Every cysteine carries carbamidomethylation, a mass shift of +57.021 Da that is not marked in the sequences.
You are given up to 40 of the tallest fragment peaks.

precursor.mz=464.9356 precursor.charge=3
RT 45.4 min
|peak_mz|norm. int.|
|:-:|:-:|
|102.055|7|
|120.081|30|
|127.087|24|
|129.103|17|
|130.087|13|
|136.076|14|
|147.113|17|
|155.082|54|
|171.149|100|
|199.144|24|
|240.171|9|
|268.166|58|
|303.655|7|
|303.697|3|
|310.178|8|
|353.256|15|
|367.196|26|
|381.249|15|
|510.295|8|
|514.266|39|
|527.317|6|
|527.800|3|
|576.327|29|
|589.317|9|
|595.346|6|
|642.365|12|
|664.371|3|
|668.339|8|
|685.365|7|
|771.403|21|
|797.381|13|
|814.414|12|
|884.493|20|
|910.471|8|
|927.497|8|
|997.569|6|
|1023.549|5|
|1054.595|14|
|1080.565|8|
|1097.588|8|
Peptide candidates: not identified
Measured neutral mass: 1391.785 Da

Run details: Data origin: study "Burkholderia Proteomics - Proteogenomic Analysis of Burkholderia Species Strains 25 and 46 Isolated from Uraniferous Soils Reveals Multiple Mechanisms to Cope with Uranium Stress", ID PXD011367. organism=Burkholderia sp. H5.7(2011). Sample conditions: strain: SRS-46; genome: SAMN08567954; material: cells; treatment: untreated (no uranium); dose: 0 µM uranium; time: 1 day; medium: 4 M medium with 0.04% yeast extract. Digested with trypsin. Spectrometer: Q Exactive.